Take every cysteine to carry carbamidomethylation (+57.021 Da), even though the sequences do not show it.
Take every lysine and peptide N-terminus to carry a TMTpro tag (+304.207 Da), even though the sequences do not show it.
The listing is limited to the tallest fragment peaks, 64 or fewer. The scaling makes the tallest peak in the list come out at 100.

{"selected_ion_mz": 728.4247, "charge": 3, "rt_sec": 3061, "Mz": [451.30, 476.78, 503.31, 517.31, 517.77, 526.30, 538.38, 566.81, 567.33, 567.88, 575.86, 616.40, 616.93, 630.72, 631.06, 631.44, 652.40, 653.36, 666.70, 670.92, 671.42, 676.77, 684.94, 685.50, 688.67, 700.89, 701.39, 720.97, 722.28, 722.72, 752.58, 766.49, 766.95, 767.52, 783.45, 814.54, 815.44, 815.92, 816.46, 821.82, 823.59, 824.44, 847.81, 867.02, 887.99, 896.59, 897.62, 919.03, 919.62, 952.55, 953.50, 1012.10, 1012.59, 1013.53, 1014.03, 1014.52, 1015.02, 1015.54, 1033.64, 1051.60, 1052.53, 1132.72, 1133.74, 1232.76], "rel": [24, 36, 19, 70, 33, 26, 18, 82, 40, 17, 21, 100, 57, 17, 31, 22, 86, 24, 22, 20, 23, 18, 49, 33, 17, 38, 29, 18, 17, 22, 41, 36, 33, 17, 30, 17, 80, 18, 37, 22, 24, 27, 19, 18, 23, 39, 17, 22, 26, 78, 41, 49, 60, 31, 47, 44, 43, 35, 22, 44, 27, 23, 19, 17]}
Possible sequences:
1. HVIEIHVVHYNSK: 99%
Calculated monoisotopic mass: 2182.2508 Da
Mass error: +0.7 ppm
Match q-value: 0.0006
Neutral mass: 2182.252 Da
Order not shown by the fragments: H1-E4
Assignments: 451.30: y1, 538.38: y2, 652.40: y3, 815.44: y4, 952.55: y5, 476.78: y5²⁺, 1051.60: y6, 526.30: y6²⁺, 575.86: y7²⁺, 700.89: y9²⁺, 783.45: b4, 896.59: b5, 1033.64: b6, 517.31: b6²⁺, 1132.72: b7, 566.81: b7²⁺, 616.40: b8²⁺, 684.94: b9²⁺, 766.49: b10²⁺, 823.59: b11²⁺, 867.02: b12²⁺, 814.54: b11-H2O²⁺, 722.72: precursor-H2O³⁺, 653.36: y3 iso1, 897.62: b5 iso1, 953.50: y5 iso1, 1052.53: y6 iso1, 1133.74: b7 iso1

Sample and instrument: Sample from Macaca mulatta. Conditions of this sample: run type: fraction series; material: seminal fluid; mixed conditions: pre-THC, moderate THC, heavy THC and post-discontinuation samples plus pooled reference. Proteolytic enzyme: trypsin. The data come from Orbitrap Fusion. The fragment scans are low resolution (about ±0.5 m/z).